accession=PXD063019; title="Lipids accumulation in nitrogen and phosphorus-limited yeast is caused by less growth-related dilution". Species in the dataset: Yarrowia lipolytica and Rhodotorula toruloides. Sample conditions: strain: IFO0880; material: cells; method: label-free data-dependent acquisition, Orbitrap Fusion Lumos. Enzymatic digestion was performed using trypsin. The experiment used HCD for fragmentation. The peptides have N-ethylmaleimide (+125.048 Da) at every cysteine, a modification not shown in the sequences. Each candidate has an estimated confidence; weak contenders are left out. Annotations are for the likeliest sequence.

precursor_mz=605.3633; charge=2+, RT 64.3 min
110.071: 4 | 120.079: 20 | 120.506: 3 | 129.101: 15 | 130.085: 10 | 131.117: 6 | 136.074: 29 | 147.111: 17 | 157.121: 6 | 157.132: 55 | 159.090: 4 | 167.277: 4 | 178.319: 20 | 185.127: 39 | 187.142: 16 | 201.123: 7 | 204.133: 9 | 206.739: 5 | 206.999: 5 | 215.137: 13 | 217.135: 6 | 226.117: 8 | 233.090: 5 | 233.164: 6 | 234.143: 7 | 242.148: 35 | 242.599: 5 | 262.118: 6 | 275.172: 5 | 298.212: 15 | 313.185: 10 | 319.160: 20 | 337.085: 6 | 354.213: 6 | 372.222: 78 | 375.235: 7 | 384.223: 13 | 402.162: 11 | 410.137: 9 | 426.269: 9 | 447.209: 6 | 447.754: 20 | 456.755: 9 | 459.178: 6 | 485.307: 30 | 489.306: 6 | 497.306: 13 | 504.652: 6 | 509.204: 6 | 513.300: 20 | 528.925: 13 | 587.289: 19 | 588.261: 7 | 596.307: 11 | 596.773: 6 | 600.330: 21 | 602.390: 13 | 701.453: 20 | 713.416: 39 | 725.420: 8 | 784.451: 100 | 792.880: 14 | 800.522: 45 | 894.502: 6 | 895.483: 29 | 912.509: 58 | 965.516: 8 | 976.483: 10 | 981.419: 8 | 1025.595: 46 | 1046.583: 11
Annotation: y1 +K at 147.111 | y2 +Q at 275.172 | y3 +P at 372.222 | y4 +L at 485.307 | y5 +D at 600.330 | y6 +L at 713.416 | y7 +A at 784.451 | y8 +Q at 912.509 | y8²⁺ at 456.755 | y9 +I at 1025.595 | y9²⁺ at 513.300 | b2 +AI at 185.127 | b3 +I at 298.212 | b4 +Q at 426.269 | b5 +A at 497.306 | b7 +LD at 725.420 | y1-H2O at 129.101 | y1-NH3 at 130.085 | y3-H2O at 354.213 | y7-NH3²⁺ at 384.223 | y8-H2O at 894.502 | y8-NH3 at 895.483 | y8-H2O²⁺ at 447.754 | b10-NH3 at 1046.583 | a2 at 157.132 | internal PQ at 226.117 | internal IQ at 242.148 | internal IQA at 313.185
Proposed sequence: AIIQALDLPQK
Reliability: 0.99
Elemental formula: C55H96N14O16
Share of listed intensity explained: 62%
Observed mass: 1208.712 Da
Residues whose order the peaks leave open: A1-I2